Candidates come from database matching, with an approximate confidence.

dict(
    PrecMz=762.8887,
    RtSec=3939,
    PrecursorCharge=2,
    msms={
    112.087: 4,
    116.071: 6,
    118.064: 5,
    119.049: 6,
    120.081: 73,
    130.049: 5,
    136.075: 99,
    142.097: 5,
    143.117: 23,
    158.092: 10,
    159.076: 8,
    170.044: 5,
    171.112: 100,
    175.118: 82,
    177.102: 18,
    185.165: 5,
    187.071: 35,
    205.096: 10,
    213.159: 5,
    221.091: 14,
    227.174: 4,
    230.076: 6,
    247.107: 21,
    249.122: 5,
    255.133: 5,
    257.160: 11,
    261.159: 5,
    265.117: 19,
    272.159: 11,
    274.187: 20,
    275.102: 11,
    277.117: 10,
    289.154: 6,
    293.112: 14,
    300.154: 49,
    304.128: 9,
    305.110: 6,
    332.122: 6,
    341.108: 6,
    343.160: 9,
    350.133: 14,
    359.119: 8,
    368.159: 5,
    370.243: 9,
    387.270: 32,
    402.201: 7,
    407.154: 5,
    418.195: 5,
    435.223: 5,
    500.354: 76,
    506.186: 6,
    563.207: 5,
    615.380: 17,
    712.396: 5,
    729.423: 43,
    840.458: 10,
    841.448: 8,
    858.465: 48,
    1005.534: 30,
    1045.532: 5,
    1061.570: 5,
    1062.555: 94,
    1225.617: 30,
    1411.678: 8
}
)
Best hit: LGEYGFQ[+0.9840]NDILVR
Conf.: 99%
Lower-ranked matches: none in contention
Formula: C69H105N17O22
Mass error: +0.5 ppm
Backbone bonds with an ion: 12 of 12
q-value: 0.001
From protein: Albumin (ALB, A0A6I9IHM8)
Position in protein: 421-433
Organism: Vicugna pacos
Neutral mass: 1523.763 Da
Annotation: 175.12 = y1+ | 274.19 = y2+ | 387.27 = y3+ | 500.35 = y4+ | 615.38 = y5+ | 729.42 = y6+ | 858.47 = y7+ | 1005.53 = y8+ | 1062.56 = y9+ | 1225.62 = y10+ | 1411.68 = y12+ | 171.11 = b2+ | 300.15 = b3+ | 158.09 = y1-NH3+ | 257.16 = y2-NH3+ | 370.24 = y3-NH3+ | 712.40 = y6-NH3+ | 840.46 = y7-H2O+ | 1045.53 = y9-NH3+ | 143.12 = a2+ | 272.16 = a3+ | 159.08 = int(GE-CO) | 177.10 = int(GF-CO) | 185.17 = int(LV-CO) | 187.07 = int(GE) | 205.10 = int(GF) | 213.16 = int(LV) | 221.09 = int(YG) | 227.17 = int(IL) | 230.08 = int(ND) | 249.12 = int(FQ[+0.9840]-CO) | 265.12 = int(EY-CO) | 275.10 = int(EY-H2O) | 277.12 = int(FQ[+0.9840]) | 293.11 = int(EY) | 332.12 = int(GEY-H2O) | 343.16 = int(NDI) | 350.13 = int(GEY) | 359.12 = int(Q[+0.9840]ND) | 368.16 = int(YGF) | 407.15 = int(GEYG) | 506.19 = int(FQ[+0.9840]ND) | 112.09 = imm(R-NH3) | 120.08 = imm(F) | 136.08 = imm(Y)

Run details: The sample was taken from Vicugna pacos. Recorded for this sample: material: follicular fluid; time: preovulatory (7-9 mm follicles). Protease for the digest: trypsin. Spectra were acquired by HCD fragmentation; the instrument was Q Exactive.